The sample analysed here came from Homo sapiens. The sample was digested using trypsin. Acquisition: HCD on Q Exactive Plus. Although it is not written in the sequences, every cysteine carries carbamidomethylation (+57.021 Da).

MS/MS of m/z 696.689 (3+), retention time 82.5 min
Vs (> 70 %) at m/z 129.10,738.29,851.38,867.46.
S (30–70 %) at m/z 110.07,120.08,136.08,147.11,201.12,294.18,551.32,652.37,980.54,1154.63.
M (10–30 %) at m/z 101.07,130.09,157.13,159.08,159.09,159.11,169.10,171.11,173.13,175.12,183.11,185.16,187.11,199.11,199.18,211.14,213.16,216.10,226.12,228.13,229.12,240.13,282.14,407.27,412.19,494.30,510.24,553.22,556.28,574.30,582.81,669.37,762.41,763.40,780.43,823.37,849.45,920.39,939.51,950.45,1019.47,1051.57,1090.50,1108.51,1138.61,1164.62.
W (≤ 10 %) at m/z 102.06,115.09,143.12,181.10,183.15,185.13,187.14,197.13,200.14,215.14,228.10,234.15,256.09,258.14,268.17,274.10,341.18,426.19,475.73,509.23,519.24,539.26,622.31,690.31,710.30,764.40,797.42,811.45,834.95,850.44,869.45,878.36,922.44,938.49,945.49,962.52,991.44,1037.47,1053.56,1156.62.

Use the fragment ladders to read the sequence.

Taking the precursor at m/z 696.689 with its charge of 3+, we get a neutral mass of 2087.045 Da.

y series, read from the C-terminus, beginning at water plus a proton (19.018):
y1 147.11: +128.09 = K
y2 294.18: +147.07 = F
y3 407.27: +113.09 = L/I
y4 494.30: +87.03 = S
y5 551.32: +57.02 = G
y6 652.37: +101.05 = T
y7 780.43: +128.06 = Q
y8 867.46: +87.03 = S
y9 980.54: +113.08 = L/I
y10 1051.57: +71.03 = A
y11 1138.61: +87.04 = S
Whole peptide (MH+) minus the last y ion: 949.44 = residues left unassigned

b ladder (N-terminus first), start = proton (1.007):
b? 553.22: +552.21 = residues left unassigned
b? 738.29: +185.07 = tentatively A + N, or G + Q, order unknown
b? 851.38: +113.09 = L/I
b? 950.45: +99.07 = V
b? 1037.47: +87.02 = S
b? 1108.51: +71.04 = A

Sequence with mass gaps: {552.21}{185.07}LVSALSQTGSLFK. L = Leu or Ile.

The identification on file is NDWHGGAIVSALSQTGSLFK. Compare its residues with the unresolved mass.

The gap of 552.21 is NDWH, calculated 552.208.
The gap of 185.07 is GGA, calculated 185.080.
Calculated mass 2087.044 Da; observed 2087.045 Da.

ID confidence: firm, 99%
Peak annotations:
147.11,y1
294.18,y2
407.27,y3
494.30,y4
551.32,y5
652.37,y6
780.43,y7
867.46,y8
980.54,y9
1051.57,y10
1138.61,y11
553.22,b4
738.29,b7
851.38,b8
426.19,b8++
950.45,b9
475.73,b9++
1037.47,b10
519.24,b10++
1108.51,b11
129.10,y1-H2O
130.09,y1-NH3
762.41,y7-H2O
763.40,y7-NH3
849.45,y8-H2O
850.44,y8-NH3
962.52,y9-H2O
1019.47,b10-H2O
510.24,b10-H2O++
1090.50,b11-H2O
710.30,a7
157.13,internal AI-CO
159.08,internal SA
159.11,internal VS-CO
169.10,internal VS-H2O
173.13,internal LS-CO
183.11,internal LS-H2O
185.13,internal AI
185.16,internal IV-CO
187.11,internal VS
201.12,internal LS
213.16,internal IV
216.10,internal SQ
240.13,internal VSA-H2O
258.14,internal VSA
101.07,Q immonium
110.07,H immonium
120.08,F immonium
159.09,W immonium